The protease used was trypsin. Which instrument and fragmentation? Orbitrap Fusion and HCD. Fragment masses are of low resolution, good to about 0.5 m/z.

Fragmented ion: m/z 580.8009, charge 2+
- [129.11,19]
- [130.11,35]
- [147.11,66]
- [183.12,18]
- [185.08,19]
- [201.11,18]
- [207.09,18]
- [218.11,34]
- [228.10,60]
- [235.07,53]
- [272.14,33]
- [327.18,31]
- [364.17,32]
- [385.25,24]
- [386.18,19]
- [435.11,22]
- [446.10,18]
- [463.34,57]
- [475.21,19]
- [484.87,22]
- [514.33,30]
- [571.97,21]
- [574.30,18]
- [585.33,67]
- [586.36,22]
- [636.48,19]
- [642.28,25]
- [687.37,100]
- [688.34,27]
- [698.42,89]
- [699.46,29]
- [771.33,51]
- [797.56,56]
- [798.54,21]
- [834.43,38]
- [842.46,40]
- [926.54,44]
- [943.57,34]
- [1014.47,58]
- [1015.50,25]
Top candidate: M[Oxidation]SEVLAEIPR
Assignment confidence: high, 99%
Next best: none found
PTMs: oxidation on M1
Share of listed intensity explained: 39%
Bonds covered: 7 of 9
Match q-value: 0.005
Observed mass: 1159.587 Da
Fragment assignments:
207.09 → a2
235.07 → b2
272.14 → y2
364.17 → b3
385.25 → y3
435.11 → a4
514.33 → y4
571.97 → p-H2O²⁺
585.33 → y5
586.36 → y5 M+1
698.42 → y6
699.46 → y6 M+1
797.56 → y7
798.54 → y7 M+1
926.54 → y8